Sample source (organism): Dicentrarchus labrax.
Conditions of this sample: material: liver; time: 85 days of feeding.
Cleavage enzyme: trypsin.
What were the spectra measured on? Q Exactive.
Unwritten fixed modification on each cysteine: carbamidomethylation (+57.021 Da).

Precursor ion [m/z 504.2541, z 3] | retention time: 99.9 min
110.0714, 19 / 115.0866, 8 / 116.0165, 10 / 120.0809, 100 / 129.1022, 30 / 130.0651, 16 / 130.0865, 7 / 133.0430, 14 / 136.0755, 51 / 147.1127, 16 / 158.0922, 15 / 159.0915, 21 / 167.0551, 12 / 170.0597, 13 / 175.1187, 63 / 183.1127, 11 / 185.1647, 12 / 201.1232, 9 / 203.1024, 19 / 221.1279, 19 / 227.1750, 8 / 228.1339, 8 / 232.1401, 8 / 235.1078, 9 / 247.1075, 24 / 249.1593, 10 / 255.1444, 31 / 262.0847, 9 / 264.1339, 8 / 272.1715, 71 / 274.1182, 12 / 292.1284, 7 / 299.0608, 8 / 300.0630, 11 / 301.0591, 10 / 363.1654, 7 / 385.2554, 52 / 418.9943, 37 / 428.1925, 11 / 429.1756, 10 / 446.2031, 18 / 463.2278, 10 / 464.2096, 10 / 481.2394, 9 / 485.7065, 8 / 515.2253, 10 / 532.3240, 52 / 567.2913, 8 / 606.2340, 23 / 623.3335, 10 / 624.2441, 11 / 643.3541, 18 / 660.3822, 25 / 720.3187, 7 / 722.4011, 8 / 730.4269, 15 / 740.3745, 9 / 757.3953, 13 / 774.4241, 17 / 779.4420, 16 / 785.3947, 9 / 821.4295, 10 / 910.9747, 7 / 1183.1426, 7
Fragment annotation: 175.1187 = y1, 272.1715 = y2, 385.2554 = y3, 532.3240 = y4, 660.3822 = y5, 774.4241 = y6, 292.1284 = b2, 363.1654 = b3, 464.2096 = b4, 624.2441 = b5, 158.0922 = y1-17, 255.1444 = y2-17, 643.3541 = y5-17, 757.3953 = y6-17, 274.1182 = b2-18, 446.2031 = b4-18, 606.2340 = b5-18, 264.1339 = a2, 228.1339 = int LN, 235.1078 = int YA, 262.0847 = int TC, 120.0809 = immonium F, 133.0430 = immonium C(cam), 136.0755 = immonium Y
Rank 1: QYATCLNQFLPR
Assignment confidence: 0.99
Lower-ranked matches: none close
Mods: only the fixed ones | Chemical formula: C67H103N19O19S | Intensity explained: 56% | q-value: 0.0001 | Residues the ladder does not order: Q1-Y2